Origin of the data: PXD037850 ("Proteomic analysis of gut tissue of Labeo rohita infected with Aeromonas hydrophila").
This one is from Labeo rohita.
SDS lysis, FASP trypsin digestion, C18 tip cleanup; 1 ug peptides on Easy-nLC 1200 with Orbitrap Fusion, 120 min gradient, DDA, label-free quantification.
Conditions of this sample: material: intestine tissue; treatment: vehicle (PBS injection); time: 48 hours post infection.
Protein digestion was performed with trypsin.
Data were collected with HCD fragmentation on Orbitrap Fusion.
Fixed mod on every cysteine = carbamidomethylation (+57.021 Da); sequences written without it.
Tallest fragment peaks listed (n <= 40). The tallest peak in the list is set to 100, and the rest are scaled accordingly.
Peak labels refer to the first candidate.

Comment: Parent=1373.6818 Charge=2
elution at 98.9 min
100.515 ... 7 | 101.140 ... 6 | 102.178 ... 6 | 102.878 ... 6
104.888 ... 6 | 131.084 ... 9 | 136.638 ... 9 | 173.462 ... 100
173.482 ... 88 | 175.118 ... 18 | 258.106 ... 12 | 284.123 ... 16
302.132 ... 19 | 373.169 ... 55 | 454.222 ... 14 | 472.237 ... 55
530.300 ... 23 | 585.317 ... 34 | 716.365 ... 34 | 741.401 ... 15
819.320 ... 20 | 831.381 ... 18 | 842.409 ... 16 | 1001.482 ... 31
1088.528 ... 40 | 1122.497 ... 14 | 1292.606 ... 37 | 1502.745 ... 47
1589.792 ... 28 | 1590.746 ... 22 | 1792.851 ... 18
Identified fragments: 175.118 is y1; 258.106 is int EQ; 284.123 is b3-H2O; 302.132 is b3; 373.169 is b4; 454.222 is b5-H2O; 472.237 is b5; 530.300 is y4; 585.317 is b6; 716.365 is y6; 831.381 is y7; 842.409 is b8; 1001.482 is y9; 1088.528 is y10; 1292.606 is y12; 1502.745 is y14; 1589.792 is y15
First choice: DSVAVIEQLSDSPLGFSGLDADNLQR
Estimated probability: 0.99
Mods: none; Elemental formula: C117H188N32O44; Calculated mass: 2745.3457 Da; Precursor error: +1.2 ppm; Explained intensity: 60%; Backbone bonds with an ion: 14 of 25; Stretches of unproven order: D1-V3, E7-Q8, L9-D11, P13-L14, G15-F16, G18-L19, A21-D22, N23-Q25